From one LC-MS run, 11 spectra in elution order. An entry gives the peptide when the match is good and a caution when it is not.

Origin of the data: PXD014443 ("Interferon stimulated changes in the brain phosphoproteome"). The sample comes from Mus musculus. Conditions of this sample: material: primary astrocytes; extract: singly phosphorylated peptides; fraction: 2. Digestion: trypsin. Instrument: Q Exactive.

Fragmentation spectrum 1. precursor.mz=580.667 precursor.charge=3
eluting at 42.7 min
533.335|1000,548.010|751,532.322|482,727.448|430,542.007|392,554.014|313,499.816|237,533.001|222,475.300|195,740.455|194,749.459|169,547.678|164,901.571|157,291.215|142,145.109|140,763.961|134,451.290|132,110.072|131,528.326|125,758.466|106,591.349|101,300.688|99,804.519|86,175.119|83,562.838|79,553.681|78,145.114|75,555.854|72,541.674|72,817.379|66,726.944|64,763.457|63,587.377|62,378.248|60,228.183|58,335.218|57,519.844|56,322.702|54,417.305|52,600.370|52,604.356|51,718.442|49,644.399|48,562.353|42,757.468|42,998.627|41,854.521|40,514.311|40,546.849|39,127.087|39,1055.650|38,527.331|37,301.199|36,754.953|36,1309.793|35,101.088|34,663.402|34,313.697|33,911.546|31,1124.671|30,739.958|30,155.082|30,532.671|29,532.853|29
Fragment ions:
- y1 +K(+144.10), 291.22
- y2 +S, 378.25
- y3 +P, 475.30
- y4 +G, 532.32
- y5 +K(+144.10), 804.52
- y6 +P, 901.57
- y6 2+, 451.29
- y7 +P, 998.63
- y7 2+, 499.82
- y8 +G, 1055.65
- y8 2+, 528.33
- b1 +(+144.10)-K(+144.10), 417.31
- y4-H2O, 514.31
- y9-H3PO4, 1124.67
- y9-H3PO4 2+, 562.84
- b3-H3PO4, 587.38
- b4-H3PO4, 644.40
- b4-H3PO4 2+, 322.70
- b7-H3PO4 2+, 555.85
- parent-H3PO4 3+, 548.01
- tag ion, 145.11
Proposed peptides: {"(+144.10)-K(+144.10)TS(+79.97)GPPK(+144.10)GPSK(+144.10)": 0.95}

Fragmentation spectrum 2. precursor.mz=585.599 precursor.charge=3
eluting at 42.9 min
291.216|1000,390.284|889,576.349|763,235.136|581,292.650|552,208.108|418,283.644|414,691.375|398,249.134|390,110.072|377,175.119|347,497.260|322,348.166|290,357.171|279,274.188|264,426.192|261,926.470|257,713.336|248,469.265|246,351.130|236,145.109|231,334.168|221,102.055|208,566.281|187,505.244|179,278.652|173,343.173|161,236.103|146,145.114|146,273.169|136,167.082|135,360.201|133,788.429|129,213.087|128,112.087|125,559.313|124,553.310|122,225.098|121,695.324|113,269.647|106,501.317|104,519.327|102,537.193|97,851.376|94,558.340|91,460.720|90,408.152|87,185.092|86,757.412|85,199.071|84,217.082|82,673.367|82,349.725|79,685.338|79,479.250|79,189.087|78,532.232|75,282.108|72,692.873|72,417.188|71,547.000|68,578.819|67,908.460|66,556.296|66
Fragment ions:
- y1 +K(+144.10), 291.22
- y2 +V, 390.28
- y3 +E, 519.33
- y4 +G, 576.35
- y5 +D, 691.38
- y6 +P, 788.43
- b1 +(+144.10)-Q, 273.17
- b2 +S, 360.20
- b3 +H, 497.26
- b3 2+, 249.13
- b4 2+ +S, 292.65
- b5 +E, 713.34
- b5 2+, 357.17
- y1-NH3, 274.19
- y3-H2O, 501.32
- y4-H2O, 558.34
- y5-H2O, 673.37
- b2-NH3, 343.17
- b3-H2O, 479.25
- b4-H2O, 566.28
- b4-H2O 2+, 283.64
- b5-H2O, 695.32
- b5-H2O 2+, 348.17
- a3, 469.27
- a5, 685.34
- PD-CO internal, 185.09
- SE-CO internal, 189.09
- SE-H2O internal, 199.07
- PD internal, 213.09
- SE internal, 217.08
- SH internal, 225.10
- imm E, 102.06
- imm H, 110.07
- tag ion, 145.11
Proposed peptides: {"(+144.10)-QSHSESS(+79.97)PDGEVK(+144.10)": 0.65, "(+144.10)-QSHSES(+79.97)SPDGEVK(+144.10)": 0.25, "(+144.10)-QSHS(+79.97)ESSPDGEVK(+144.10)": 0.05}

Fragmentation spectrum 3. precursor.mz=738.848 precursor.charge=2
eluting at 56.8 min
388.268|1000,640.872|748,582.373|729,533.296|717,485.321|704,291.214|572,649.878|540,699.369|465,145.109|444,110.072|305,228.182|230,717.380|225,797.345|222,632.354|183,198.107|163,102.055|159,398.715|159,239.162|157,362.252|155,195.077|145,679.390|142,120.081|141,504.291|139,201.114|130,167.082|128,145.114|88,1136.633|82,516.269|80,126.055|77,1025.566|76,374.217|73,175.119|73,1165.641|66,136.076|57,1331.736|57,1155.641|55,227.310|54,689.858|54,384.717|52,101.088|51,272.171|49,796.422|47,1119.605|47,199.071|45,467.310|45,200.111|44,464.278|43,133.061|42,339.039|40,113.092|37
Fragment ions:
- y1 +K(+144.10), 291.21
- y2 +P, 388.27
- y3 +P, 485.32
- y4 +P, 582.37
- b2 +(+144.10)-RY, 464.28
- y3-H2O, 467.31
- b3-H3PO4, 533.30
- b5-H3PO4, 797.35
- parent-H3PO4 2+, 689.86
- imm Y, 136.08
- tag ion, 145.11
Proposed peptides: {"(+144.10)-RYS(+79.97)PS(+79.97)PPPK(+144.10)": 0.99}

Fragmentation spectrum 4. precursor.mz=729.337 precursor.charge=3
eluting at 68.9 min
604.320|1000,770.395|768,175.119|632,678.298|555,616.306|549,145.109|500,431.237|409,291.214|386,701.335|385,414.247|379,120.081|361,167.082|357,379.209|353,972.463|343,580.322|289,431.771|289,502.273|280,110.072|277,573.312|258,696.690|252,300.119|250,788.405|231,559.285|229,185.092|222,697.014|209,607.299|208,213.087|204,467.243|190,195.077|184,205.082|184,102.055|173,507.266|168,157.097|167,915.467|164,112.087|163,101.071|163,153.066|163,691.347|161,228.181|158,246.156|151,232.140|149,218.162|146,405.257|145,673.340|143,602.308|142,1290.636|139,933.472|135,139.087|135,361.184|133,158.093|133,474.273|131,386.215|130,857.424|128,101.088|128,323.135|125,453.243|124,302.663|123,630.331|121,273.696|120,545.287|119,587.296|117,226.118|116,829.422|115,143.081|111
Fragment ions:
- y1 +R, 175.12
- y3 +GF, 379.21
- y4 +Q, 507.27
- y5 +P, 604.32
- y5 2+, 302.66
- y6 +S, 691.35
- y7 +P, 788.41
- b1 +(+144.10)-S, 232.14
- b2 +E, 361.18
- b3 +I, 474.27
- b7, 933.47
- b7 2+, 467.24
- b9 2+ +PS, 559.29
- b10 2+ +N, 616.31
- y1-NH3, 158.09
- y5-NH3, 587.30
- y6-H2O, 673.34
- y7-H2O, 770.40
- y8-H3PO4, 857.42
- b6-NH3, 829.42
- b7-H2O, 915.47
- b10-H2O 2+, 607.30
- SP-CO internal, 157.10
- SP-H2O internal, 167.08
- SP internal, 185.09
- PQ internal, 226.12
- imm Q, 101.07
- imm E, 102.06
- imm R-NH3, 112.09
- imm F, 120.08
- tag ion, 145.11
Proposed peptides: {"(+144.10)-SEIRESSPSNS(+79.97)PSPQGFR": 0.50, "(+144.10)-SEIRESSPSNSPS(+79.97)PQGFR": 0.45}

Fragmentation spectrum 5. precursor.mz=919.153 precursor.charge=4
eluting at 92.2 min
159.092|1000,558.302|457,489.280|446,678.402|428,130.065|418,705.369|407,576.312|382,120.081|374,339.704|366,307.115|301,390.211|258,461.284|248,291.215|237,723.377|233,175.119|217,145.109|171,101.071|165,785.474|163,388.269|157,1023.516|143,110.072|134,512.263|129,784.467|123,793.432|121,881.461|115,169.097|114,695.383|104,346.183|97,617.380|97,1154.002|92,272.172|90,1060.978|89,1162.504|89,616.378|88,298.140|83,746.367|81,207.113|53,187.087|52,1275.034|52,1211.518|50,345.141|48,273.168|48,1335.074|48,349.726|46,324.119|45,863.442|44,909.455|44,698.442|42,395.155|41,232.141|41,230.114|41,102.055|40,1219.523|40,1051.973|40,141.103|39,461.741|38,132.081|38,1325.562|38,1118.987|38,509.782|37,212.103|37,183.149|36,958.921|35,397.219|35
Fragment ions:
- y1 +R, 175.12
- y5, 678.40
- y5 2+, 339.70
- y6 +D, 793.43
- y6 2+, 397.22
- y7 2+ +E, 461.74
- y8 +T, 1023.52
- y8 2+, 512.26
- b1 +(+144.10)-S, 232.14
- b3 +TG, 390.21
- b4 +V, 489.28
- b5 +S, 576.31
- b6 +F, 723.38
- b7 +W, 909.46
- y12-H3PO4 2+, 746.37
- y17-H3PO4 2+, 1060.98
- b5-H2O, 558.30
- b6-H2O, 705.37
- b20-H3PO4 2+, 1219.52
- a4, 461.28
- a6, 695.38
- a7, 881.46
- TQ-H2O internal, 212.10
- TQ internal, 230.11
- TQD internal, 345.14
- imm Q, 101.07
- imm E, 102.06
- imm F, 120.08
- imm W, 159.09
- tag ion, 145.11
Proposed peptides: {"(+144.10)-STGVSFWTQDSDENEQERQS(+79.97)DTEDGSSK(+144.10)R": 0.95}

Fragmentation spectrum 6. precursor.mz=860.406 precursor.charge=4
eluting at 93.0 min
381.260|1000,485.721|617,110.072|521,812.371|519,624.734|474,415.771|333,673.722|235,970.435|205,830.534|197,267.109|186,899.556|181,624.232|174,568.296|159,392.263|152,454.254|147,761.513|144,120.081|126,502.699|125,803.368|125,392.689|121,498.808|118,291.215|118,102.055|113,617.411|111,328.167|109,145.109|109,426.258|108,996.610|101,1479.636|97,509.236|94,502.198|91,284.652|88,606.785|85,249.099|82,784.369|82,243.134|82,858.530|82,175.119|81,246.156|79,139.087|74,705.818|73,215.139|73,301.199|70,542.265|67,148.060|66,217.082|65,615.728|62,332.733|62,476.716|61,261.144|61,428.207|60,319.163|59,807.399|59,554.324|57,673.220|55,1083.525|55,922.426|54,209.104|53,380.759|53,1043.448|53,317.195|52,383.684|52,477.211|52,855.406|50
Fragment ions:
- y1 +K(+144.10), 291.22
- y2 +T, 392.26
- y3 2+ +K(+144.10), 332.73
- y4 +P, 761.51
- y4 2+, 381.26
- b1 +(+144.10)-T, 246.16
- b2 +A, 317.20
- b3 +H, 454.25
- b4 +N, 568.30
- b4 2+, 284.65
- b5 2+ +S, 328.17
- b6 +E, 784.37
- b6 2+, 392.69
- b7 +A, 855.41
- b7 2+, 428.21
- b8 +D, 970.44
- b8 2+, 485.72
- b9 +L, 1083.53
- b9 2+, 542.27
- b10 2+ +E, 606.79
- y5-H3PO4, 830.53
- y5-H3PO4 2+, 415.77
- b5-H2O 2+, 319.16
- b6-H2O 2+, 383.68
- b8-H2O 2+, 476.72
- b8-NH3 2+, 477.21
- b12-H2O 2+, 705.82
- a3, 426.26
- AH internal, 209.10
- LE-CO internal, 215.14
- SE internal, 217.08
- LE internal, 243.13
- EH-H2O internal, 249.10
- EH internal, 267.11
- EHEL internal, 509.24
- imm E, 102.06
- imm H, 110.07
- imm F, 120.08
- tag ion, 145.11
Proposed peptides: {"(+144.10)-TAHNSEADLEESFNEHELEPSS(+79.97)PK(+144.10)TK(+144.10)": 0.95}

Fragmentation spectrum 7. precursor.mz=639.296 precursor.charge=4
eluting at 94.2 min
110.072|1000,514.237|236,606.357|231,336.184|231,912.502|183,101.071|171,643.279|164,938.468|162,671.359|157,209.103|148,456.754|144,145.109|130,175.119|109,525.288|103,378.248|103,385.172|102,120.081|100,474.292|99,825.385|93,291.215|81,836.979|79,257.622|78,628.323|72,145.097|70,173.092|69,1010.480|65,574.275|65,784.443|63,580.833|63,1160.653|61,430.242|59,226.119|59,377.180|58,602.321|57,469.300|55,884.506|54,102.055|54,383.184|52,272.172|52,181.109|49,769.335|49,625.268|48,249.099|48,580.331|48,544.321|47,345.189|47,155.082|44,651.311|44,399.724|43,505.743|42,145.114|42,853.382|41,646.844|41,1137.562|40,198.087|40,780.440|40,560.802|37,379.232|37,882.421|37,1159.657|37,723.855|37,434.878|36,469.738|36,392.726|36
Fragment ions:
- y3 +RDS, 377.18
- y4 +H, 514.24
- y4 2+, 257.62
- y5 +E, 643.28
- b5, 769.34
- b5 2+, 385.17
- b6 +L, 882.42
- b7 +Q, 1010.48
- b7 2+, 505.74
- b8 2+ +H, 574.28
- b8 3+, 383.18
- y5-H2O, 625.27
- y7-H3PO4, 825.39
- y8-H3PO4, 938.47
- y8-H3PO4 2+, 469.74
- y10-H3PO4, 1137.56
- y13-H3PO4 2+, 723.86
- b3-H3PO4, 469.30
- b5-H3PO4, 671.36
- b5-H3PO4 2+, 336.18
- b6-H3PO4, 784.44
- b6-H3PO4 2+, 392.73
- b7-H3PO4, 912.50
- b7-H3PO4 2+, 456.75
- b8-H3PO4 2+, 525.29
- b9-H3PO4 2+, 560.80
- b10-H2O 2+, 651.31
- b11-H3PO4 2+, 646.84
- AT-CO internal, 145.10
- AT-H2O internal, 155.08
- AT internal, 173.09
- HA-CO internal, 181.11
- HA internal, 209.10
- imm Q, 101.07
- imm E, 102.06
- imm H, 110.07
- tag ion, 145.11
Proposed peptides: {"(+144.10)-RVS(+79.97)SDLQHATAQLS(+79.97)LEHRDS": 0.85, "(+144.10)-RVSS(+79.97)DLQHATAQLS(+79.97)LEHRDS": 0.15}

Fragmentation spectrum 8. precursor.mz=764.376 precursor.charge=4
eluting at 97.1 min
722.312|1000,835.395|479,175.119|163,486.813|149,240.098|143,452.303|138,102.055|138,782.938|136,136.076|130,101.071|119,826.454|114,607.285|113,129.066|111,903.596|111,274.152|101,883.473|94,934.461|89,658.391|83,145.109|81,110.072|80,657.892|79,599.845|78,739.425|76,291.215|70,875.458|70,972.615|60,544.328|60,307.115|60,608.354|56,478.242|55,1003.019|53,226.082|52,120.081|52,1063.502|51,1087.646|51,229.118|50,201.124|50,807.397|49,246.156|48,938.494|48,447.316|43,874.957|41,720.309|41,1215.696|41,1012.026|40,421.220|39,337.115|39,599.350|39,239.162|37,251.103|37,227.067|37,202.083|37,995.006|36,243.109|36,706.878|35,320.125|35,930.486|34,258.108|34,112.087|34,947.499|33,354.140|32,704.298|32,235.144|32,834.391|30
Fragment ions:
- y1 +R, 175.12
- y2 +K(+144.10), 447.32
- y5 +PSK(+144.10), 903.60
- y5 2+, 452.30
- y9 2+, 706.88
- b1 +(+144.10)-E, 274.15
- b2 +F, 421.22
- b3 +G, 478.24
- b4 +E, 607.29
- b5 +D, 722.31
- b6 +L, 835.40
- b7 +V, 934.46
- b8 +E, 1063.50
- y6-H3PO4, 972.62
- y6-H3PO4 2+, 486.81
- y7-H3PO4, 1087.65
- y7-H3PO4 2+, 544.33
- y8-H3PO4, 1215.70
- y8-H3PO4 2+, 608.35
- y9-H3PO4 2+, 657.89
- y10-H3PO4 2+, 739.43
- y11-H3PO4 2+, 782.94
- y12-H3PO4 2+, 826.45
- y13-H3PO4 2+, 883.47
- y14-H3PO4 2+, 947.50
- y15-H3PO4 2+, 1012.03
- b5-H2O, 704.30
- a1, 246.16
- a6, 807.40
- DL-CO internal, 201.12
- NS internal, 202.08
- DL internal, 229.12
- EQ-H2O internal, 240.10
- QN internal, 243.11
- SY internal, 251.10
- EQ internal, 258.11
- imm Q, 101.07
- imm E, 102.06
- imm R-NH3, 112.09
- imm F, 120.08
- imm Y, 136.08
- tag ion, 145.11
- y9-H3PO4 2+ 13C, 658.39
Proposed peptides: {"(+144.10)-EFGEDLVEQNSSYVQDS(+79.97)PSK(+144.10)K(+144.10)R": 0.99}

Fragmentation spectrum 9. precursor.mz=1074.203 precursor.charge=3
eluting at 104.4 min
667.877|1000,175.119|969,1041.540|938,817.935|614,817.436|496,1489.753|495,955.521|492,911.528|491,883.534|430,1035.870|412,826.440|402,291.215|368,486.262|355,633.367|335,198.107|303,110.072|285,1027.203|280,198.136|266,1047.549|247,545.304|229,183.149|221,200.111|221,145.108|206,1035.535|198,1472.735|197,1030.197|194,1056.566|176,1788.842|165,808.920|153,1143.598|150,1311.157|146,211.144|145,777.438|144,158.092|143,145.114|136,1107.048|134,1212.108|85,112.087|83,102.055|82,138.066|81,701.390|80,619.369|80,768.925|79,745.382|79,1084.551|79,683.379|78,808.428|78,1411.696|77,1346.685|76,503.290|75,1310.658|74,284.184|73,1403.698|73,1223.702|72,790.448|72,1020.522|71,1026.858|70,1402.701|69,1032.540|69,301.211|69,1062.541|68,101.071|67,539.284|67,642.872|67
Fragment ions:
- y1 +R, 175.12
- y4 +QIE, 545.30
- y6 +AE, 745.38
- y8 +PI, 955.52
- y9 +T, 1056.57
- y10 +S, 1143.60
- y13 +STA, 1402.70
- y14 +S, 1489.75
- y17 +PSD, 1788.84
- b1 +(+144.10)-R, 301.21
- b3 +MA, 503.29
- b5 +PT, 701.39
- b7 +PI, 911.53
- b10 2+ +PTR, 633.37
- b13 2+ +S(+79.97)PS, 808.92
- y1-NH3, 158.09
- y14-NH3, 1472.74
- y25-H3PO4 2+, 1310.66
- y27-H3PO4 2+, 1411.70
- b3-NH3, 486.26
- b5-H2O, 683.38
- b11-H3PO4 2+, 667.88
- b14-H3PO4 2+, 817.44
- b20-H3PO4 2+, 1084.55
- a7, 883.53
- parent-H3PO4 3+, 1041.54
- PI-CO internal, 183.15
- PI internal, 211.14
- PIAEQ internal, 539.28
- imm Q, 101.07
- imm E, 102.06
- imm R-NH3, 112.09
- tag ion, 145.11
- b14-H3PO4 2+ 13C, 817.94
- y25-H3PO4 2+ 13C, 1311.16
- y13 13C, 1403.70
Proposed peptides: {"(+144.10)-RMAPTPIPTRS(+79.97)PSDSSTASTPIAEQIER": 0.98}

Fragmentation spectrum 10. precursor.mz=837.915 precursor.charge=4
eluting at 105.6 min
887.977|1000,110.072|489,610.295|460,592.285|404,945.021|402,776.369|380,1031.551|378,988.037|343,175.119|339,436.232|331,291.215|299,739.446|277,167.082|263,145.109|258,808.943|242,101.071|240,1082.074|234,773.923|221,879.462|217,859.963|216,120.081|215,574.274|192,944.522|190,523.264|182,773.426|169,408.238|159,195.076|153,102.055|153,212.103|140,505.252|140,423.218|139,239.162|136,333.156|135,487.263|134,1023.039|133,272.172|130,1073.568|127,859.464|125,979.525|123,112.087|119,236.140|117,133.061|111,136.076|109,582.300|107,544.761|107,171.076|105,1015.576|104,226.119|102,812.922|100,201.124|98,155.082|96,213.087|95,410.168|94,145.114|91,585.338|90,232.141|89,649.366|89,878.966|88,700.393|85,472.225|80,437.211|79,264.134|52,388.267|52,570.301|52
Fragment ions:
- y1 +R, 175.12
- y2 +P, 272.17
- y7, 739.45
- y10 2+ +HHR, 585.34
- y11 2+ +Q, 649.37
- y13 2+ +FT, 773.43
- y14 2+ +A, 808.94
- y15 2+ +T, 859.46
- y16 2+ +G, 887.98
- y17 2+ +L, 944.52
- y18 2+ +S, 988.04
- y19 2+ +S, 1031.55
- y20 2+ +T, 1082.07
- b1 +(+144.10)-S, 232.14
- b3 +GF, 436.23
- b4 +S, 523.26
- b5 +S, 610.30
- y9-NH3, 1015.58
- y16-H2O 2+, 878.97
- y16-NH3 2+, 879.46
- y18-NH3 2+, 979.53
- y19-NH3 2+, 1023.04
- y20-NH3 2+, 1073.57
- b4-H2O, 505.25
- b5-H2O, 592.29
- b7-H3PO4, 776.37
- a3, 408.24
- a5, 582.30
- GP internal, 155.08
- SL internal, 201.12
- imm Q, 101.07
- imm H, 110.07
- imm R-NH3, 112.09
- imm F, 120.08
- tag ion, 145.11
- y13 2+ 13C, 773.92
- y15 2+ 13C, 859.96
- y17 2+ 13C, 945.02
Proposed peptides: {"(+144.10)-SGFSSPS(+79.97)PSQTSSLGTAFTQHHRPVITGPR": 0.90, "(+144.10)-SGFSSPSPS(+79.97)QTSSLGTAFTQHHRPVITGPR": 0.05}

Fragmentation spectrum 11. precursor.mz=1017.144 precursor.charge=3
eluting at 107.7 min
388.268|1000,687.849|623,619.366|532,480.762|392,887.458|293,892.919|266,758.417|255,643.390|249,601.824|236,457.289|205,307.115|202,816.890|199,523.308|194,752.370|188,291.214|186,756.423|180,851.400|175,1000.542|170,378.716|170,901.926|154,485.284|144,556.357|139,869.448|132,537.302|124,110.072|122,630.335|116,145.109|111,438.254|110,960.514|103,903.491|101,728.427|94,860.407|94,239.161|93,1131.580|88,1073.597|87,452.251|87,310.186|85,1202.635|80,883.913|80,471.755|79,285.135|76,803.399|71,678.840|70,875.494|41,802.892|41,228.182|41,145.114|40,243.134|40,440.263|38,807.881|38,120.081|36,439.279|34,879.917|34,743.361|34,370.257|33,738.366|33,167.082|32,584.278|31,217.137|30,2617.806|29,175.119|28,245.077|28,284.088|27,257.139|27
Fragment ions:
- y1 +K(+144.10), 291.21
- y2 +P, 388.27
- b3 +(+144.10)-SK(+144.10)D, 619.37
- b3 2+, 310.19
- b4 +H, 756.42
- b4 2+, 378.72
- b5 +F, 903.49
- b5 2+, 452.25
- b6 +G, 960.51
- b6 2+, 480.76
- b7 +L, 1073.60
- b7 2+, 537.30
- b8 +E, 1202.64
- b8 2+, 601.82
- b9 2+ +G, 630.34
- b10 2+ +D, 687.85
- b11 2+ +E, 752.37
- b12 2+ +E, 816.89
- b13 2+ +S, 860.41
- y2-H2O, 370.26
- y3-H3PO4, 457.29
- y4-H3PO4, 556.36
- y5-H3PO4, 643.39
- y6-H3PO4, 758.42
- y7-H3PO4, 887.46
- y8-H3PO4, 1000.54
- y9-H3PO4, 1131.58
- b6-H2O 2+, 471.76
- b10-H2O 2+, 678.84
- b11-H2O 2+, 743.36
- b12-H2O 2+, 807.88
- b13-H2O 2+, 851.40
- b14-H2O 2+, 901.93
- a4, 728.43
- a5, 875.49
- LE internal, 243.13
- DE internal, 245.08
- HF-CO internal, 257.14
- HF internal, 285.14
- imm H, 110.07
- imm F, 120.08
- tag ion, 145.11
Proposed peptides: {"(+144.10)-SK(+144.10)DHFGLEGDEESTMLEDSVS(+79.97)PK(+144.10)": 0.99}